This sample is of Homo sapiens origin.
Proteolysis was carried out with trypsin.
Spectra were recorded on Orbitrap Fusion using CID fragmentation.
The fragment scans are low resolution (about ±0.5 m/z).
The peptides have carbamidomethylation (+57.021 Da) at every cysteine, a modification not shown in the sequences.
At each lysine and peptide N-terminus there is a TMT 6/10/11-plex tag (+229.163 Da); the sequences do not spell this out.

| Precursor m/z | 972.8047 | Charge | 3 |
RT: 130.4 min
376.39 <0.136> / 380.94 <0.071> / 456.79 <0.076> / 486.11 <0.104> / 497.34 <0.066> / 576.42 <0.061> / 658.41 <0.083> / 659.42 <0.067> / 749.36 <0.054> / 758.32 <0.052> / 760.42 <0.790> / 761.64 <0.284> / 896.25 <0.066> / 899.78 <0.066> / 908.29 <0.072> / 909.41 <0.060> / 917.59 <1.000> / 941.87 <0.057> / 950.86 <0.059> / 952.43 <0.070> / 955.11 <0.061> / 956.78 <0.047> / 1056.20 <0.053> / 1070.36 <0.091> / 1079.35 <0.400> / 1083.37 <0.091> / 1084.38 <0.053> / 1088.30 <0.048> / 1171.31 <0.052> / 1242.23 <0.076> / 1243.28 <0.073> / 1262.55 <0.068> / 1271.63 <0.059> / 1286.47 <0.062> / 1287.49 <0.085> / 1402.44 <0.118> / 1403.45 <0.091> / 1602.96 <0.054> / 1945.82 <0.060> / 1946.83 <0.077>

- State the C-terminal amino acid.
  Lysine (K).

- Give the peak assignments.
  y1 +K (376.39), y3 +SI (576.42), y5 +PS (760.42), y5^2+ (380.94), y8 +LPL (1083.37), y12^2+ (758.32), y21^2+ (1287.49), b6 (896.25), b7 +C (1056.20), b8 +D (1171.31), b9 +A (1242.23), b10 +C (1402.44), b14^2+ (917.59), b17^2+ +LPL (1079.35), y7-18 (952.43), b14-18^2+ (908.29), b2-18 or y7^2+ (486.11), b17-18^2+ or b17-17^2+ (1070.36), b9 isotope (1243.28), b10 isotope (1403.45)

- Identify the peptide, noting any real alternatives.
  NCSGTFCDACSTNELPLPSSIK
Conf.: high, 99%